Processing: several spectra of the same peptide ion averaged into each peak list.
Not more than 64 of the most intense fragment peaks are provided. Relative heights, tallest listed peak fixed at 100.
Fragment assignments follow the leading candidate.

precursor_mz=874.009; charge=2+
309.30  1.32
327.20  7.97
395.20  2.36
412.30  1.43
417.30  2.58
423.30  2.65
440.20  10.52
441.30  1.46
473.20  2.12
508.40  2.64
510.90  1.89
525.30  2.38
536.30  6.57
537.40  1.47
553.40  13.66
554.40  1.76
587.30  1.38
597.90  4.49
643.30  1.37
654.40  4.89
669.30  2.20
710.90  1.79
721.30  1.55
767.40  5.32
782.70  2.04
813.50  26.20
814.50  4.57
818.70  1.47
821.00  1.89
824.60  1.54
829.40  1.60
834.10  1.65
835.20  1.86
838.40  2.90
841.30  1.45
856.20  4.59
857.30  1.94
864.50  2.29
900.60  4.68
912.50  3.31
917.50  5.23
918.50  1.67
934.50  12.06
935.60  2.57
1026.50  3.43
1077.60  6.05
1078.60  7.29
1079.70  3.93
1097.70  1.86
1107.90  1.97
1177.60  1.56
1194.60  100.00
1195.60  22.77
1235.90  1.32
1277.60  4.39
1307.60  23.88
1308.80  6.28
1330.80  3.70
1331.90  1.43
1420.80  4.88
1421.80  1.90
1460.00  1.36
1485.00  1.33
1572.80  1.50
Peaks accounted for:
417.30 y3
587.30 y5
813.50 y7
912.50 y8
1026.50 y9
1194.60 y11
597.90 y11^2
1307.60 y12
654.40 y12^2
1420.80 y13
767.40 y14^2
327.20 b3
440.20 b4
553.40 b5
934.50 b9
1330.80 b13
423.30 b4-NH3
536.30 b5-NH3
917.50 b9-NH3
525.30 a5
441.30 b4 isotope
537.40 b5-NH3 isotope
554.40 b5 isotope
814.50 y7 isotope
918.50 b9-NH3 isotope
935.60 b9 isotope
1195.60 y11 isotope
1331.90 b13 isotope
1421.80 y13 isotope
Likeliest peptide: NVLILPANVPEGIELR
Probability correct: 99%
Theoretical neutral mass: 1746.0040 Da
Taxon: Schizosaccharomyces pombe
Order not shown by the fragments: N1-V2, P6-A7, P10-E11, G12-I13, E14-R16

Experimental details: The sample under study is from Schizosaccharomyces pombe. Ions fragmented via CID. The fragment scans are low resolution (about ±0.5 m/z).